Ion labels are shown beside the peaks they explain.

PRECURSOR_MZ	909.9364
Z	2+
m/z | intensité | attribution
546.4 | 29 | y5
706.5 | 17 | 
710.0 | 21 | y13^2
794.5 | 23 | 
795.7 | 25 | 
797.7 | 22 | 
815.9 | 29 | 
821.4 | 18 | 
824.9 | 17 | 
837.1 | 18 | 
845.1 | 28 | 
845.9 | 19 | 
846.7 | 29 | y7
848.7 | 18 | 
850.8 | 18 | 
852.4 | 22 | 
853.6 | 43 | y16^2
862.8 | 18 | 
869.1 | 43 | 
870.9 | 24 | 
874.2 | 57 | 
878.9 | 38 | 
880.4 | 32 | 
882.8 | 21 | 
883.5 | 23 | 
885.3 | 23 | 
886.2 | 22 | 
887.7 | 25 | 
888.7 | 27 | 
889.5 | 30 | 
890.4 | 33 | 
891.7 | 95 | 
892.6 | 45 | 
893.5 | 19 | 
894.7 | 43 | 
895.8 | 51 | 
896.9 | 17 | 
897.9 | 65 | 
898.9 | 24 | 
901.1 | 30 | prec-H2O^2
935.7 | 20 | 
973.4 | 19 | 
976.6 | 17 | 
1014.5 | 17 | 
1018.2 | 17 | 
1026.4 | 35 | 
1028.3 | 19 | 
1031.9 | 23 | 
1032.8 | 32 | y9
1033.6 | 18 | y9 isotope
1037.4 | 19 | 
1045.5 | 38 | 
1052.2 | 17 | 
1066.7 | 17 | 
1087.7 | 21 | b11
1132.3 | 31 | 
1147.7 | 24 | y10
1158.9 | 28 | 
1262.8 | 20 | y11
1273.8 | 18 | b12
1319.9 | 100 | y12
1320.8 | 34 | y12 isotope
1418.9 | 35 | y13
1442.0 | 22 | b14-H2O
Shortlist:
- LSSLVGDDGENWSVGQR [secure]
Elemental formula: C76H119N23O29
Calculated monoisotopic mass: 1817.8544 Da
Precursor mass error: +2.1 ppm
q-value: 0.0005
Residues whose order the peaks leave open: S2-L4, G9-E10, S13-R17

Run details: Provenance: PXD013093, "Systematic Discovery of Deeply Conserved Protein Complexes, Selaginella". The sample was obtained from Selaginella moellendorffii. Protease: trypsin. Instrument of acquisition: Orbitrap Fusion Lumos. Fragment m/z values are accurate only to about 0.5.